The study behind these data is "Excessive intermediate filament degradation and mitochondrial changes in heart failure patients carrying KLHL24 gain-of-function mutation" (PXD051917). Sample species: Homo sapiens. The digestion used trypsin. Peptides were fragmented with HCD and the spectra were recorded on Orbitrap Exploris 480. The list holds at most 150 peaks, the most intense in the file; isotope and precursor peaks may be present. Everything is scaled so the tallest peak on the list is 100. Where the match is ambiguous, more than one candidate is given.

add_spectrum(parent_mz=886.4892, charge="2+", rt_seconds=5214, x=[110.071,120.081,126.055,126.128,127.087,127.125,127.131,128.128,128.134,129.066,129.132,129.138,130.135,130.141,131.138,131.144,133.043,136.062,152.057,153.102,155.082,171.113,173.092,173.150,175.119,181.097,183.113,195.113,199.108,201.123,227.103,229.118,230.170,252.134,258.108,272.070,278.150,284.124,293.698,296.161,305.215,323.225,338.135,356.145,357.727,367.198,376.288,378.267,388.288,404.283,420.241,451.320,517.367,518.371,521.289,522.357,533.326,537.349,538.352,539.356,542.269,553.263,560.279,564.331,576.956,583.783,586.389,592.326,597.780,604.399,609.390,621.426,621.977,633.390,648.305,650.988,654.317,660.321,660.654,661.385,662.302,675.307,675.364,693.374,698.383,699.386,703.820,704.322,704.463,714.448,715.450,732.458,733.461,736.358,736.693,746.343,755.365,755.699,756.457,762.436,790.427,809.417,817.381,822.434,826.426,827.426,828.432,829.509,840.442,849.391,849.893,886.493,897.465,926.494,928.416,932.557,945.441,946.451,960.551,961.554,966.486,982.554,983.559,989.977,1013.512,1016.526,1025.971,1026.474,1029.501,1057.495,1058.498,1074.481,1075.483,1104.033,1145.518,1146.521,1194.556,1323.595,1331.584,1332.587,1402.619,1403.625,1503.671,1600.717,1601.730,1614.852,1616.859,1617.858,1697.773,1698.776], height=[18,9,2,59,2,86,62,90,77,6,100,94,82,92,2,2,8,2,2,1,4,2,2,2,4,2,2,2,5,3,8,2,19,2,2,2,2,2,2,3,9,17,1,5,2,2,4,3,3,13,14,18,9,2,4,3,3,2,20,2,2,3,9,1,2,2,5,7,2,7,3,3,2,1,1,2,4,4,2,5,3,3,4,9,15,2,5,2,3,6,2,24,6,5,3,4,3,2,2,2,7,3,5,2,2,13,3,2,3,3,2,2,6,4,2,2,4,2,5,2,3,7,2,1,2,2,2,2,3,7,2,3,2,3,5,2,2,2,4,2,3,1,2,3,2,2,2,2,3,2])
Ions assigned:
120.081,Imm-F
126.128,reporter
127.125,reporter
127.131,reporter
128.128,reporter
128.134,reporter
129.132,reporter
129.138,reporter
130.135,reporter
130.141,reporter
131.138,reporter
131.144,reporter
305.215,intact tag
420.241,b1
451.320,y1
522.357,y2
533.326,b2
609.390,y3
633.390,a3
661.385,b3
756.457,y4
762.436,a4
790.427,b4
886.493,p(2+)
982.554,y6
983.559,y6+i
1016.526,b6
Best hit: [+304.2071]-DLQEPEFSAK[+304.2071] - 90%
Mods: a TMTpro tag on the N-terminus and a TMTpro tag on K10
Chemical formula: C67[13C]14H128N14[15N]4O25
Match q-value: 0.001
Measured neutral mass: 1770.964 Da
Stretches of unproven order: P5-E6